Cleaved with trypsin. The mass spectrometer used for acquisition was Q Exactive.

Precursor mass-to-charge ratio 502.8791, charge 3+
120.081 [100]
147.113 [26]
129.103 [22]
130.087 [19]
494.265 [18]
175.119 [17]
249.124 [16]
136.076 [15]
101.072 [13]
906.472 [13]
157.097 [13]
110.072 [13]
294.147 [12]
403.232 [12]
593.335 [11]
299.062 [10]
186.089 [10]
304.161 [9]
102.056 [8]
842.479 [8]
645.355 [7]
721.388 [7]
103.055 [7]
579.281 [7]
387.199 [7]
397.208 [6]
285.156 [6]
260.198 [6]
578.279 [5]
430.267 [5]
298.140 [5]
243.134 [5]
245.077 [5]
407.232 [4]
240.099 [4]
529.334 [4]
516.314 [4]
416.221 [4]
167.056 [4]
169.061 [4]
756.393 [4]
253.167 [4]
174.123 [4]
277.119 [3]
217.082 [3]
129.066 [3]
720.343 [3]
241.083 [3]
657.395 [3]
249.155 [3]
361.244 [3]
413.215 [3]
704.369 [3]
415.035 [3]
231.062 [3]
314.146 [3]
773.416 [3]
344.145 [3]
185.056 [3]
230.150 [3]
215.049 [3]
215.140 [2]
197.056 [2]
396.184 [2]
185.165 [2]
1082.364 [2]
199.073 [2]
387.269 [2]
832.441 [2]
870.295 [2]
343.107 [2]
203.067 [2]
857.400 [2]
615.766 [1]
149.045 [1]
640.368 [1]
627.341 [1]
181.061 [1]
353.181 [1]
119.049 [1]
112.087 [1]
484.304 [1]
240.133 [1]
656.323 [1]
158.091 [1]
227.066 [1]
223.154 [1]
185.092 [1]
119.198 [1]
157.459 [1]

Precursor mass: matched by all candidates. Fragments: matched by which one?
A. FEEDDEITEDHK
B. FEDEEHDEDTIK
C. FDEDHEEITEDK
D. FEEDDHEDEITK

Select B (FEDEEHDEDTIK).

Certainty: 99%
Ion assignments: 102.056 = E immonium | 110.072 = H immonium | 120.081 = F immonium | 129.103 = y1-H2O | 130.087 = y1-NH3 | 147.113 = y1 | 249.124 = a2 | 260.198 = y2 | 277.119 = b2 | 361.244 = y3 | 615.766 = y10²⁺ | 720.343 = y6 | 857.400 = y7